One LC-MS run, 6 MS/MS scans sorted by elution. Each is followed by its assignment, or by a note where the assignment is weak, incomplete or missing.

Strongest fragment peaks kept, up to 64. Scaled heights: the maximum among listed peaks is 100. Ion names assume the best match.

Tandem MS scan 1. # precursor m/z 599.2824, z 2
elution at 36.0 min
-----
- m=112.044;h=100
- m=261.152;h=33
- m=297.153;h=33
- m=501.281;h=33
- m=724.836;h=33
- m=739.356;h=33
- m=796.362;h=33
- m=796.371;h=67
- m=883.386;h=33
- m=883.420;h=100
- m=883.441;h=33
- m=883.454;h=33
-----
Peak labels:
261.152	y3 +GGK
796.362	y10
883.386	y11 +S
297.153	b4-H2O
Top candidate: GGSISGGGYGSGGGK
ID confidence: tentative, 60%

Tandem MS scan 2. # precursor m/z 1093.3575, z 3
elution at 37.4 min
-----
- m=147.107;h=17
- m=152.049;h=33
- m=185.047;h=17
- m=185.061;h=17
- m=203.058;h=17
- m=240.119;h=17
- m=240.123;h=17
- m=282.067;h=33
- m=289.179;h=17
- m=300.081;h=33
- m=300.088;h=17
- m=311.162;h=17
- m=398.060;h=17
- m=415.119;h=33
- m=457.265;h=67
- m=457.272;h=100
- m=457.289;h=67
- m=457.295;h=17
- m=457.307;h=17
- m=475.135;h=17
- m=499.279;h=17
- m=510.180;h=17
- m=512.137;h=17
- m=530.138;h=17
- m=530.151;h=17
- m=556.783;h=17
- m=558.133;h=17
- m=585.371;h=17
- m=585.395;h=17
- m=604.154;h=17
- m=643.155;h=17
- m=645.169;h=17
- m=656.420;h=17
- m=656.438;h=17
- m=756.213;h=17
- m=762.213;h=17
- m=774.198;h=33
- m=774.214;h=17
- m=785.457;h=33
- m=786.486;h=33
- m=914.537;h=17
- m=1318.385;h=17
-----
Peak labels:
457.272	y5
585.371	y6 +K
656.420	y7 +A
785.457	y8 +E
398.060	b3 +DDS(+79.97)
300.081	b3-H3PO4
530.138	b5-H3PO4
645.169	b6-H3PO4
774.214	b7-H3PO4
Top candidate: DDS(+79.97)DDDEEDS(+79.97)DDDDDDEDM(+15.99)EEAKPAAAK
ID confidence: fairly confident, 90%

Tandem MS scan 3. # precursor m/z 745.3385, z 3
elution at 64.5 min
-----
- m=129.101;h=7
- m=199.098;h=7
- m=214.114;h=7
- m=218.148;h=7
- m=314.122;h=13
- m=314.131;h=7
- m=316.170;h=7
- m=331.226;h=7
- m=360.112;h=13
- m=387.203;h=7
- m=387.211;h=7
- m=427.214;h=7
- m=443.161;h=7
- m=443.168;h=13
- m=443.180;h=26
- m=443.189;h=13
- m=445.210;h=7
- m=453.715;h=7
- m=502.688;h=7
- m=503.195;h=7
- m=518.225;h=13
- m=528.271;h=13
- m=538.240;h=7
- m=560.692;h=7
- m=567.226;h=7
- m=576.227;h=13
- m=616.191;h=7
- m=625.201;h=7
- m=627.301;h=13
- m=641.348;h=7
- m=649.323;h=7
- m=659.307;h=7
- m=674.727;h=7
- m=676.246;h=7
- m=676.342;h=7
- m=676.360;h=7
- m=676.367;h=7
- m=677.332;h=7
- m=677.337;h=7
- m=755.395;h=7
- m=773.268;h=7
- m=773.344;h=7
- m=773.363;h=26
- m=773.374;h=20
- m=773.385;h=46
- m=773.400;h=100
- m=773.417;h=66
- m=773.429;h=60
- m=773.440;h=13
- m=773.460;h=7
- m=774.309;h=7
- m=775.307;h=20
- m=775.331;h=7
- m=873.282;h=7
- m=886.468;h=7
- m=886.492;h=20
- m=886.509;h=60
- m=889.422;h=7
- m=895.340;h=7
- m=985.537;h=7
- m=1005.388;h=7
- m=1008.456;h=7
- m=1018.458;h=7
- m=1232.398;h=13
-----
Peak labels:
218.148	y2 +AK
331.226	y3 +I
676.360	y6 +TDE
773.400	y7 +P
387.203	y7^2+
886.492	y8 +L
985.537	y9 +V
560.692	b9^2+
625.201	b10^2+ +E
129.101	y1-H2O
755.395	y7-H2O
873.282	b7-NH3
1232.398	b10-NH3
576.227	b10-H3PO4^2+
616.191	b10-H2O^2+
314.131	int. PTD
427.214	int. LPTD
Top candidate: QTS(+79.97)RAS(+79.97)VDDEVLPTDEIAK
ID confidence: doubtful, 35%
Next best: QT(+79.97)SRAS(+79.97)VDDEVLPTDEIAK [doubtful, 25%]; QT(+79.97)S(+79.97)RASVDDEVLPTDEIAK [doubtful, 25%]
Same sequence; the site is what is uncertain.

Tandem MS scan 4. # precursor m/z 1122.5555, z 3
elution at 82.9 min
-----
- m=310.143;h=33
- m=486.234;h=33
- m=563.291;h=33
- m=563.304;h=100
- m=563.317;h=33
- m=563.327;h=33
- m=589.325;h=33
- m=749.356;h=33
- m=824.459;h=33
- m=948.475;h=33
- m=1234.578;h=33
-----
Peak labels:
563.291	y5
749.356	y7 +GE
1234.578	y14
486.234	b7
Top candidate: ASAGGAAAAAVAAALATEGGASS(+79.97)PVAGAASGAAGEPAYGR
ID confidence: tentative, 40%
Next best: ASAGGAAAAAVAAALATEGGAS(+79.97)SPVAGAASGAAGEPAYGR [doubtful, 10%]
Same sequence; the site is what is uncertain.

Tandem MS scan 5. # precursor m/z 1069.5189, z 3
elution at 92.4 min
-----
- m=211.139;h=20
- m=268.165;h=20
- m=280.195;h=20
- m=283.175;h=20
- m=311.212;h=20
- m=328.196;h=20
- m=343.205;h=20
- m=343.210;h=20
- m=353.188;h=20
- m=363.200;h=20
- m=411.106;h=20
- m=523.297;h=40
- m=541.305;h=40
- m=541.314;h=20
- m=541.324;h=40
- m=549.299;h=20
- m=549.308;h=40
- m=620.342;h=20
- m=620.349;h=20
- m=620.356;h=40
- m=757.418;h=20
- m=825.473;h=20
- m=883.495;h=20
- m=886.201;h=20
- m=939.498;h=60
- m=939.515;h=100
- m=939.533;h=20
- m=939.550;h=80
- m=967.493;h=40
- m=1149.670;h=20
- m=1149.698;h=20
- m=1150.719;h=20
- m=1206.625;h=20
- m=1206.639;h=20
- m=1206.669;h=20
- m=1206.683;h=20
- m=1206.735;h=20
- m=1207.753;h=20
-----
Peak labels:
343.210	y3 +PAR
541.305	y5 +PT
825.473	y9
939.498	y11 +GG
1206.669	y14 +GPI
757.418	y17^2+ +PPI
353.188	b3 +(-17.03)-QQI
523.297	y5-H2O
549.299	b5-H3PO4
620.342	b6-H3PO4
268.165	int. PIG
Top candidate: (-17.03)-QQILT(+79.97)ALEEDSDDDGPPIGPIGGGGGLPTPAR
ID confidence: leaning, 65%
Next best: (-17.03)-QQILTALEEDS(+79.97)DDDGPPIGPIGGGGGLPTPAR [doubtful, 25%]
Same sequence; the site is what is uncertain.

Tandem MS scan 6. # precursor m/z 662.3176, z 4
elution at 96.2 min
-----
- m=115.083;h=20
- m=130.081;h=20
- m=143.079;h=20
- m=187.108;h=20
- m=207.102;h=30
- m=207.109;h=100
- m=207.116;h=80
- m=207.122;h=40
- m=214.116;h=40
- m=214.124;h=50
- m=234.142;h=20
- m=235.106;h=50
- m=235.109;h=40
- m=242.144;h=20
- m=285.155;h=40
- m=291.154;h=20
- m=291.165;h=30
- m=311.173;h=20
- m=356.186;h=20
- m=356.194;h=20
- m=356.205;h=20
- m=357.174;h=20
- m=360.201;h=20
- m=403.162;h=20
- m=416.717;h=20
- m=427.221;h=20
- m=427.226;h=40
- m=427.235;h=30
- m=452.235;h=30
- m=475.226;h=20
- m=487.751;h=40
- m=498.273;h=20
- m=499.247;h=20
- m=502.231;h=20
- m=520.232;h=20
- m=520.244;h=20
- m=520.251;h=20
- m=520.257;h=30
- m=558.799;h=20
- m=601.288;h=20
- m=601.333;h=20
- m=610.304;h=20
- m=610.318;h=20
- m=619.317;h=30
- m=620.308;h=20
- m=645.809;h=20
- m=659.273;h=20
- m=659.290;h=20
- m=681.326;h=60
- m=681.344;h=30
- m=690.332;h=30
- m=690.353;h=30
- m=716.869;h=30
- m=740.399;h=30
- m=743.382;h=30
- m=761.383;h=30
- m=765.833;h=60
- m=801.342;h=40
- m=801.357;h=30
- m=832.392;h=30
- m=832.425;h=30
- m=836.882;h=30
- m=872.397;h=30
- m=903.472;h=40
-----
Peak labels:
234.142	y2 +SK
291.165	y3 +G
620.308	y7
659.273	y13^2+
765.833	y16^2+ +AAA
801.342	y17^2+ +A
836.882	y18^2+ +A
872.397	y19^2+ +A
235.106	b2 +SF
520.244	b5 +ADV
619.317	b6 +V
690.353	b7 +A
761.383	b8 +A
832.425	b9 +A
903.472	b10 +A
645.809	y14-H3PO4^2+
681.326	y15-H3PO4^2+
403.162	b4-H2O
502.231	b5-H2O
601.288	b6-H2O
743.382	b8-H2O
207.116	a2
285.155	int. AAAA
Top candidate: SFADVVAAAAAAAAAAT(+79.97)GDRTSNSGAGSK
ID confidence: tentative, 60%
Next best: SFADVVAAAAAAAAAATGDRTS(+79.97)NSGAGSK [doubtful, 15%]; SFADVVAAAAAAAAAATGDRT(+79.97)SNSGAGSK [doubtful, 10%]; SFADVVAAAAAAAAAATGDRTSNS(+79.97)GAGSK [doubtful, 5%]
Same sequence; the site is what is uncertain.

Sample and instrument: Taxonomy: Chlamydomonas reinhardtii. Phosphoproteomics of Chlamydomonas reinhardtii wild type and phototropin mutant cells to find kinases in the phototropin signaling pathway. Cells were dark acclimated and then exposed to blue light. Protein digestion was performed with trypsin. Acquisition instrument: TripleTOF 5600.